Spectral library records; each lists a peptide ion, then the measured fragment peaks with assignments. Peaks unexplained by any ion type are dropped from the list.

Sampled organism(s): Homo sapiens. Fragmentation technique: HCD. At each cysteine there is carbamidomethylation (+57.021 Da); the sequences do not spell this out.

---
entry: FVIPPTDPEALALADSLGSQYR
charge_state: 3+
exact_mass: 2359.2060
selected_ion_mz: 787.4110
mass: [101.072, 120.081, 136.076, 157.134, 173.129, 175.119, 185.129, 201.124, 203.067, 219.150, 227.103, 247.145, 298.140, 300.156, 338.183, 360.229, 411.186, 457.282, 466.242, 482.263, 553.272, 610.295, 637.282, 723.379, 770.413, 781.407, 810.410, 907.431, 925.438, 992.488, 996.476, 1000.999, 1067.541, 1109.560, 1180.606, 1251.661, 1293.682, 1590.816]
int: [2, 29, 7, 8, 3, 17, 12, 3, 2, 38, 3, 65, 5, 6, 13, 18, 41, 2, 8, 2, 25, 100, 10, 20, 3, 2, 46, 6, 62, 5, 55, 31, 30, 22, 24, 19, 2, 10]
label: ["imm Q", "imm F", "imm Y", "int. AL-CO", "int. SL-CO", "y1", "int. AL", "int. SL", "int. DS", "a2", "int. PE", "b2", "int. PEA", "int. LAD", "y2", "b3", "int. PPTD", "b4", "y3", "int. PEALA", "y4", "y5", "int. PPTDPE", "y6", "b7", "parent-H2O+++", "y7", "y8-H2O", "y8", "y19-NH3++", "y9", "y19++", "b10", "y10", "parent++", "b12", "y12", "y15"]
Assignment confidence: firm

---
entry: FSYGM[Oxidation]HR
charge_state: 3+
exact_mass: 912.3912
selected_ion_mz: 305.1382
mass: [110.072, 120.081, 136.076, 175.119, 207.114, 223.108, 226.623, 251.104, 258.622, 295.152, 308.124, 308.154, 312.179, 331.641, 340.153, 351.670, 383.670, 395.215, 452.238, 459.214, 516.236, 615.302]
int: [2, 100, 22, 10, 8, 65, 4, 4, 5, 1, 2, 8, 8, 1, 12, 6, 7, 4, 49, 3, 38, 3]
label: ["imm H", "imm F", "imm Y", "y1", "a2", "int. SY-CO", "y4-CH4SO++", "int. SY", "y4++", "y2-NH3", "int. SYG", "y5-CH4SO++", "y2", "y5-NH3++", "y5++", "y6-CH4SO++", "y6++", "y3-CH4SO", "y4-CH4SO", "y3", "y4", "y5-CH4SO"]
Assignment confidence: firm

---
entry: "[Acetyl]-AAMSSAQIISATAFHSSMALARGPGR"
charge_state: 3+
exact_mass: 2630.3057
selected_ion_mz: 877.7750
mass: [185.092, 200.102, 201.121, 219.078, 272.105, 287.132, 288.135, 290.115, 316.132, 374.165, 385.153, 386.212, 403.163, 472.185, 543.221, 561.231, 620.325, 689.296, 693.852, 729.372, 779.896, 802.374, 815.410, 858.931, 906.963, 963.498, 972.017, 1027.027, 1027.530, 1036.047, 1063.053, 1071.564, 1106.581, 1115.079, 1150.080, 1158.599, 1224.117]
int: [28, 3, 2, 6, 5, 4, 18, 4, 71, 4, 24, 10, 39, 31, 52, 15, 4, 11, 10, 9, 24, 16, 28, 100, 10, 5, 95, 4, 19, 84, 5, 56, 6, 67, 13, 97, 10]
label: ["b2", "int. AQ", "int. IS", "int. MS", "int. AMS-H2O", "int. SAQ", "a3", "int. AMS", "b3", "int. SSAQ", "b4-H2O", "y4", "b4", "b5-H2O", "b6-H2O", "b6", "y12++", "b7", "y13++", "y14++", "y15++", "b8", "y16++", "y17++", "y18-NH3++", "y19-NH3++", "y19++", "y20-H2O++", "y20-NH3++", "y20++", "y21-NH3++", "y21++", "y22-NH3++", "y22++", "y23-NH3++", "y23++", "y24++"]
Assignment confidence: firm

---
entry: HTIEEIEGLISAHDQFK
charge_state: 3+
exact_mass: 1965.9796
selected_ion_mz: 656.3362
mass: [102.055, 110.072, 120.081, 129.102, 130.087, 147.113, 171.113, 187.145, 215.140, 225.099, 239.114, 243.135, 253.094, 294.182, 300.156, 337.667, 372.177, 404.230, 405.213, 411.163, 416.701, 422.242, 455.219, 473.247, 481.242, 537.267, 558.298, 592.271, 610.284, 650.332, 674.326, 695.371, 705.359, 723.368, 745.363, 832.395, 852.407, 891.421, 909.432, 945.480, 994.526, 1004.506, 1022.515, 1115.589, 1244.630]
int: [19, 66, 53, 20, 10, 19, 8, 6, 17, 14, 28, 10, 16, 7, 6, 11, 6, 7, 9, 8, 13, 9, 6, 13, 11, 22, 6, 10, 45, 7, 31, 6, 17, 27, 20, 100, 8, 18, 63, 45, 8, 17, 25, 22, 13]
label: ["imm E", "imm H", "imm F", "y1-H2O", "y1-NH3", "y1", "int. GL", "int. TI-CO", "int. TI", "int. HD-CO", "b2", "int. IE", "int. HD", "y2", "int. IEG", "y5++", "int. IEE", "y3-H2O", "y3-NH3", "int. SAHD", "y7++", "y3", "b8++", "y8++", "b4", "y4", "y10++", "b5-H2O", "b5", "parent-H2O+++", "y5", "a6", "b6-H2O", "b6", "y6", "y7", "b7", "b8-H2O", "b8", "y8", "a9", "b9-H2O", "b9", "y10", "y11"]
Assignment confidence: firm